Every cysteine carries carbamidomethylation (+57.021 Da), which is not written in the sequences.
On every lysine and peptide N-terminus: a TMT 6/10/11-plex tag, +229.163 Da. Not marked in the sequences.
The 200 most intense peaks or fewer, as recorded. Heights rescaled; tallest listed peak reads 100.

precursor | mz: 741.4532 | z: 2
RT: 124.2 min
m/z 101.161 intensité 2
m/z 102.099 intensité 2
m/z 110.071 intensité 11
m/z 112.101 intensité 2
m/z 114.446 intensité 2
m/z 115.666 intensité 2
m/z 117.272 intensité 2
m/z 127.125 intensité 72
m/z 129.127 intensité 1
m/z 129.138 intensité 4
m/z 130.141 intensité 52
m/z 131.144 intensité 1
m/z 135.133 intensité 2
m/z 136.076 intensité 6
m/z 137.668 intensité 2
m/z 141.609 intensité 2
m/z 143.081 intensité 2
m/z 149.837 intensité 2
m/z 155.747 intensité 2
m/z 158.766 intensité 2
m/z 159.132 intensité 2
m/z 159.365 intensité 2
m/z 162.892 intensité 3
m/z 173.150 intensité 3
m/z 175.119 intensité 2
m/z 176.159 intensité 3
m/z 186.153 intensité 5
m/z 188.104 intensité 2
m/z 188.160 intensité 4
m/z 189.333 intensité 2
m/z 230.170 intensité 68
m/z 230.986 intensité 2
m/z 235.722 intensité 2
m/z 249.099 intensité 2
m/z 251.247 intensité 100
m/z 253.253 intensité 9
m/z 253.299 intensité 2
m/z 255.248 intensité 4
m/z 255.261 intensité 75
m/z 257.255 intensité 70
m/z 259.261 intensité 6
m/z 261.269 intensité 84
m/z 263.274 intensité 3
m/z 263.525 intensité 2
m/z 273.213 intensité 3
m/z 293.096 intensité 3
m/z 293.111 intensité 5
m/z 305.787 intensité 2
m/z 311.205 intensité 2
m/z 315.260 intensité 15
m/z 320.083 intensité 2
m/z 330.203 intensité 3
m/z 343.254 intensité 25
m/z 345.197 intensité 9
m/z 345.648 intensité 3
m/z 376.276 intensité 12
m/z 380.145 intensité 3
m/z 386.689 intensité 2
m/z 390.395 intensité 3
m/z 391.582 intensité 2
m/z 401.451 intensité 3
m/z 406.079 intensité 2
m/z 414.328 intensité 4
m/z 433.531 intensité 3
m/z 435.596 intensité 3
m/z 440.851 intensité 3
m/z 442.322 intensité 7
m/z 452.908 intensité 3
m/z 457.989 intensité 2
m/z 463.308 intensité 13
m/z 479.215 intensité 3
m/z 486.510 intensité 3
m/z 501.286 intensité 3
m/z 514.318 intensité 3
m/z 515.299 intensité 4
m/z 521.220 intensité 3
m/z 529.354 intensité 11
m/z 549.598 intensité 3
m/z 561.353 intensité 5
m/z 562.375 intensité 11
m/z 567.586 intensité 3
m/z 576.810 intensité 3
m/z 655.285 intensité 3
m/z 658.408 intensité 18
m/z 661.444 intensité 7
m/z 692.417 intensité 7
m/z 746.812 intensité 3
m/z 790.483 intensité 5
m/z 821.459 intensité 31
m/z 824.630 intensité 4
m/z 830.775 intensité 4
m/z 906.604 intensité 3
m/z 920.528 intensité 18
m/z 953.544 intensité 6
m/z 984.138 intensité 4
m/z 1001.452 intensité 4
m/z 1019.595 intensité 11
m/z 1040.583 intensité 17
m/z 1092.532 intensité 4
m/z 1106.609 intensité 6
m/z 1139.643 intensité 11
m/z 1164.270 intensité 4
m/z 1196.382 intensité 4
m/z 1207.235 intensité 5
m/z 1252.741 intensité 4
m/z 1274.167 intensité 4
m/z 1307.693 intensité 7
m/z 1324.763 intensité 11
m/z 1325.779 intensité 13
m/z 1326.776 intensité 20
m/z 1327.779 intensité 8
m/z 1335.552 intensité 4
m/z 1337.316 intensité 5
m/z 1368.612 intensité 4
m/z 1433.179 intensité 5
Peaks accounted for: 376.276 (y1 +K); 463.308 (y2 +S); 562.375 (y3 +V); 661.444 (y4 +V); 790.483 (y5 +E); 953.544 (y6 +Y); 1040.583 (y7 +S); 1139.643 (y8 +V); 343.254 (b1 +I); 442.322 (b2 +V); 529.354 (b3 +S); 692.417 (b4 +Y); 821.459 (b5 +E); 920.528 (b6 +V); 1019.595 (b7 +V); 315.260 (a1); 414.328 (a2); 380.145 (SYE internal); 479.215 (VSYE internal); 136.076 (imm(Y)); 230.170 (tag ion); 127.125 (reporter ion); 129.127 (reporter ion); 129.138 (reporter ion); 130.141 (reporter ion); 131.144 (reporter ion)
Best candidate: IVSYEVVSK
P(correct): 99%
PTMs: only the fixed ones | Precursor mass error: +0.8 ppm | Matched intensity: 39% | Bonds covered: 8 of 8 | Order taken from the database: none

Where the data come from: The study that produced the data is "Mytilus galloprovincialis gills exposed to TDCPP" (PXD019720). The sample was obtained from Mytilus galloprovincialis. The digest was prepared with trypsin. Recorded on LTQ Orbitrap Elite.